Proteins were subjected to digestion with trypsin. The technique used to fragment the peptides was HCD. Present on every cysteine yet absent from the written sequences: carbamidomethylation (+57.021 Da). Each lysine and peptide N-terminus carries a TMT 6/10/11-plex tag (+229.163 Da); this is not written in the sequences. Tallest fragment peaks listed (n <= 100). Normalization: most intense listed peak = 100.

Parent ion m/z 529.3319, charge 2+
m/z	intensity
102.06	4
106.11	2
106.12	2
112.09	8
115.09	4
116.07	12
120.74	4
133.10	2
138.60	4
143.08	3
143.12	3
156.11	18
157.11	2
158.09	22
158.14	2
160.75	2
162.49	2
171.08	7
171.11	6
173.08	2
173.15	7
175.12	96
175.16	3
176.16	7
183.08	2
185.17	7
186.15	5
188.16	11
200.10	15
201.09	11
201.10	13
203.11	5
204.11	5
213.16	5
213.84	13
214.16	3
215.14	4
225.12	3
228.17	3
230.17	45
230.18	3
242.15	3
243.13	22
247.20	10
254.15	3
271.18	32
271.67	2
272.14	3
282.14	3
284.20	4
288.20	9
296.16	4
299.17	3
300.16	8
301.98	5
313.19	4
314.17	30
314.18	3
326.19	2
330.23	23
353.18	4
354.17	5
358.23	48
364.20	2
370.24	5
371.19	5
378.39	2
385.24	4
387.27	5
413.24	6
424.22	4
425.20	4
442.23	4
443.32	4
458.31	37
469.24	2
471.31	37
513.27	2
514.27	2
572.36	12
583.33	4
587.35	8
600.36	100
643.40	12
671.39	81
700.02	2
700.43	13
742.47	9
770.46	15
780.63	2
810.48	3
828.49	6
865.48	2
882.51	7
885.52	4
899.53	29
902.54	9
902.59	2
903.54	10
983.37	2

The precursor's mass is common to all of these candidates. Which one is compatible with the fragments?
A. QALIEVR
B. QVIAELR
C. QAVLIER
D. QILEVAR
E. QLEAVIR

The peptide is QLEAVIR (E).

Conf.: confident
Assignments: {"y1 +R": 175.12, "y2 +I": 288.20, "y3 +V": 387.27, "y4 +A": 458.31, "y5 +E": 587.35, "y6 +L": 700.43, "b1 +Q": 358.23, "b2 +L": 471.31, "b3 +E": 600.36, "b4 +A": 671.39, "b5 +V": 770.46, "y1-18": 157.11, "y1-17": 158.09, "y2-17": 271.18, "y3-17": 370.24, "b3-17": 583.33, "a1": 330.23, "a2": 443.32, "a3": 572.36, "a4": 643.40, "a5": 742.47, "AV-28 internal": 143.12, "AV internal": 171.11, "EA-18 internal": 183.08, "VI-28 internal": 185.17, "EA internal": 201.09, "VI internal": 213.16, "LE-28 internal": 215.14, "LE-18 internal": 225.12, "LE internal": 243.13, "EAV-18 internal": 282.14, "AVI internal": 284.20, "LEA-18 internal": 296.16, "EAV internal": 300.16, "LEA internal": 314.17, "LEAV internal": 413.24, "immonium E": 102.06, "immonium R-17": 112.09, "intact tag": 230.17}